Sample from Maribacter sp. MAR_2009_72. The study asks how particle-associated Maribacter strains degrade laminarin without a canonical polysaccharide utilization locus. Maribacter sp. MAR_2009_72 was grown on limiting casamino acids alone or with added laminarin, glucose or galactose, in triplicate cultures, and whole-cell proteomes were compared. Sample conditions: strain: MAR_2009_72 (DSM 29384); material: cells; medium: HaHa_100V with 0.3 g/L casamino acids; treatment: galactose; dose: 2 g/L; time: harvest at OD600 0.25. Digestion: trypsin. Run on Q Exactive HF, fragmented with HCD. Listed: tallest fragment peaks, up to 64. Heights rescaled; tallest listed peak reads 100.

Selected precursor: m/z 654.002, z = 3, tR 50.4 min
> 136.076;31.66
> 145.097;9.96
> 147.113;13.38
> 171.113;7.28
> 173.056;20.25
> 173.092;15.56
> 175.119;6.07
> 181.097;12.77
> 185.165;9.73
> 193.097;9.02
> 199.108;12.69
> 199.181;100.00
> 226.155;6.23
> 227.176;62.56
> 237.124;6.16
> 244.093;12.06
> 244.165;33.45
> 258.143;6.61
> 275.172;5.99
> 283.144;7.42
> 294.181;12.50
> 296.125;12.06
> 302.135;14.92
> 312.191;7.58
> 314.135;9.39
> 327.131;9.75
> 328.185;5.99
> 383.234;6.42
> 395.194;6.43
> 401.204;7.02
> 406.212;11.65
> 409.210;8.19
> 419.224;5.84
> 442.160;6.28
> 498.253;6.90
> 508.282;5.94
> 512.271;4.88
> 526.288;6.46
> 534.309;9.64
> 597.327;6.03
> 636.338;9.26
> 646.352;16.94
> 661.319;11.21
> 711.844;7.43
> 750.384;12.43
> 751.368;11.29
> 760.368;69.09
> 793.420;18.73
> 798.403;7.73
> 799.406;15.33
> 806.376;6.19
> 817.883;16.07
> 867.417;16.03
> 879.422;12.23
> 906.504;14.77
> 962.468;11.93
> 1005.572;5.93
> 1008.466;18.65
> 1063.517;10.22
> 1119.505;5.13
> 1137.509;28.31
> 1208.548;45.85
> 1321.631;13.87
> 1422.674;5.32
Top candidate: ILVDPTLAEEESEKMQK (prob. 0.99)
Modified residues: none
Chemical formula: C84H142N20O31S
Calculated mass: 1958.9871 Da
Bond coverage: 14 of 16
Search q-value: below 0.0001
Neutral mass: 1958.984 Da
Order taken from the database: S12-E13
Fragment annotation:
ion	m/z
y1	147.113
internal PT-CO	171.113
internal PT-H2O	181.097
internal PT	199.108
a2	199.181
b2	227.176
y2-NH3	258.143
y2	275.172
internal PTL-H2O	294.181
internal DPT-H2O	296.125
internal PTL	312.191
internal DPT	314.135
internal LVD	328.185
y3	406.212
internal PTLAE	512.271
y4	534.309
y11(2+)	661.319
y12(2+)	711.844
y6	750.384
y13-H2O(2+)	751.368
y13(2+)	760.368
y14(2+)	817.883
y15(2+)	867.417
y7	879.422
y8	1008.466
y9-H2O	1119.505
y9	1137.509
y10	1208.548
y11	1321.631
y12	1422.674